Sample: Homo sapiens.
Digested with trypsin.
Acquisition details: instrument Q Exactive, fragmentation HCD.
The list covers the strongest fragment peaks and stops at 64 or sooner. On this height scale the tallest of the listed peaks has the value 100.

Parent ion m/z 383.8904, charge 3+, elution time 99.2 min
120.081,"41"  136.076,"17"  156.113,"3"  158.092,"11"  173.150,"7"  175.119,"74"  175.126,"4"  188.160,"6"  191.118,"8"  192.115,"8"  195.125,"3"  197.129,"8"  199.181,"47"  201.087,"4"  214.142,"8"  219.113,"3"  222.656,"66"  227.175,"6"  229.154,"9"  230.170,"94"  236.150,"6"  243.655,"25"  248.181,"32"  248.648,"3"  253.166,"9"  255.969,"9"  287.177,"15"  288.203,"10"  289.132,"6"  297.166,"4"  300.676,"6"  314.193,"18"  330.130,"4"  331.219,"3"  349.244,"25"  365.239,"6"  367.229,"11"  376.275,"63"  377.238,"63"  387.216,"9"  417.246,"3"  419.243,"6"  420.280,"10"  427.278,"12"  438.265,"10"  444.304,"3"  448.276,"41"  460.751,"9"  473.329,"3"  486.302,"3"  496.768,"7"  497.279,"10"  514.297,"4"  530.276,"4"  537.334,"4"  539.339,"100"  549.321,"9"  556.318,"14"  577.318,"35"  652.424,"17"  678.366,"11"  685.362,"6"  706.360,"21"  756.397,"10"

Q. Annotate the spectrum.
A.
175.119,y1
331.219,y2
444.304,y3
222.656,y3(2+)
287.177,y4(2+)
387.216,y6(2+)
377.238,b1
448.276,b2
577.318,b3
706.360,b4
158.092,y1-17
314.193,y2-17
427.278,y3-17
214.142,y3-17(2+)
556.318,y4-17
685.362,y5-17
756.397,y6-17
349.244,a1
420.280,a2
549.321,a3
678.366,a4
201.087,int AE
330.130,int AEE
120.081,immonium F
230.170,tag ion

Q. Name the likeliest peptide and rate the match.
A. (+229.16)-FAEEIRR
Confidence in the match: 99%

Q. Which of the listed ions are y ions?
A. y1, y2, y3, y4 and y6.

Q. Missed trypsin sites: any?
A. Total missed: 1 (after R6).

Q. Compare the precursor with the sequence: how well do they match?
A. The calculated m/z equals 383.8908; accordingly, the error equals -1.0 ppm.